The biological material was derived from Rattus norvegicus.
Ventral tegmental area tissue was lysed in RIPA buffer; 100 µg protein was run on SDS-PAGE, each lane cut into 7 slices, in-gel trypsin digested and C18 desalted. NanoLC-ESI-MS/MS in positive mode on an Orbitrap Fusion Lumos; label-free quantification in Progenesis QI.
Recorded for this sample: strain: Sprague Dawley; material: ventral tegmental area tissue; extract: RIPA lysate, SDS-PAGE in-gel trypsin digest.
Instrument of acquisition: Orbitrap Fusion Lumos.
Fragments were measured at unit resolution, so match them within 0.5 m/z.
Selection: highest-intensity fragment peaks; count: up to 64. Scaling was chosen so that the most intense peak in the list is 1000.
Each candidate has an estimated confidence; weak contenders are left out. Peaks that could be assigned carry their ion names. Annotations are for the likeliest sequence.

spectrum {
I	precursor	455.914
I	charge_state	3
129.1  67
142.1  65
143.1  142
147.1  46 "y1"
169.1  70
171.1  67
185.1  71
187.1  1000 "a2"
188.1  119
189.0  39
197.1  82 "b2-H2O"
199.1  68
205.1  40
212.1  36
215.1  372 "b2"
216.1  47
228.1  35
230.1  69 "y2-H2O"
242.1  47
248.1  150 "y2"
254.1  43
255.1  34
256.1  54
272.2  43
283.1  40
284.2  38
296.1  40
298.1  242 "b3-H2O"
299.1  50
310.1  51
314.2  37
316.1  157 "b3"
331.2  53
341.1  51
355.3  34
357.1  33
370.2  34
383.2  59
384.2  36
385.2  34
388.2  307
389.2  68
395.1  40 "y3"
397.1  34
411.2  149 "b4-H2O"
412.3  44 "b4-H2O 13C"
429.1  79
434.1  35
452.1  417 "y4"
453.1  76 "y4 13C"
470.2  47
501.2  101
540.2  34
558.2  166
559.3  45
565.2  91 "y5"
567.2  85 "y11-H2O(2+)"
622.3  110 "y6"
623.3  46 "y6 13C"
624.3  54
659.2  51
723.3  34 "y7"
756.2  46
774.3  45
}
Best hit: TLTIVDTGIGM(ox)TK (55%); alternatively TLTLVDTGIGM(ox)TK (40%)
These differ only by I and L, which have the same mass.